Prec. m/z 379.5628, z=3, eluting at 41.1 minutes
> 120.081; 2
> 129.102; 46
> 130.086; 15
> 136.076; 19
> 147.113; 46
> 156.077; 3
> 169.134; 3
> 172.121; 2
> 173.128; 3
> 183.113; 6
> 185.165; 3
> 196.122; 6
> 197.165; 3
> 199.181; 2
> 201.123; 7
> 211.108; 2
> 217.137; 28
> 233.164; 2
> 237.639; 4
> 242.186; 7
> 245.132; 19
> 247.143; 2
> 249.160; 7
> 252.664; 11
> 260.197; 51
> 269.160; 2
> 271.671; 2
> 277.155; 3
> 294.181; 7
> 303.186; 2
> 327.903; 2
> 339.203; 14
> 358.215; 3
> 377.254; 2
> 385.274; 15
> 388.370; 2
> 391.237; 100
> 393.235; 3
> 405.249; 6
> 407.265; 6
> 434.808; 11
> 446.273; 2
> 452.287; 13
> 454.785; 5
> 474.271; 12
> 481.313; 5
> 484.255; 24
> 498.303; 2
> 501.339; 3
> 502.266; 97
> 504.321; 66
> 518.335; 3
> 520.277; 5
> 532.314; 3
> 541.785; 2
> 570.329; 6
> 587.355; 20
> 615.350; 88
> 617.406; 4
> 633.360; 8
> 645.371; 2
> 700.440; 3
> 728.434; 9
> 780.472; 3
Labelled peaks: 129.102 is y1-H2O, 130.086 is y1-NH3, 136.076 is Imm-Y, 147.113 is y1, 196.122 is y3²⁺, 201.123 is a2, 211.108 is b2-H2O, 217.137 is LM-CO internal, 242.186 is y2-H2O, 245.132 is LM internal, 249.160 is YL-CO internal, 252.664 is y4²⁺, 260.197 is y2, 277.155 is YL internal, 339.203 is b3-H2O, 358.215 is LLM internal, 391.237 is y3, 405.249 is KYL internal, 446.273 is y7-NH3²⁺, 454.785 is y7²⁺, 502.266 is b4-H2O, 504.321 is y4, 518.335 is KYLL internal, 520.277 is b4, 615.350 is b5-H2O, 617.406 is y5, 633.360 is b5, 728.434 is b6-H2O, 780.472 is y6
Likeliest peptide: EVKYLLMLK
How sure: almost certain
Runners-up: -
PTMs: none
Elemental formula: C54H93N11O13S
Calculated monoisotopic mass: 1135.6675 Da
Order not shown by the fragments: E1-V2

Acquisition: Sample conditions: run type: standard. The fragments were produced by HCD. Material: synthetic peptides.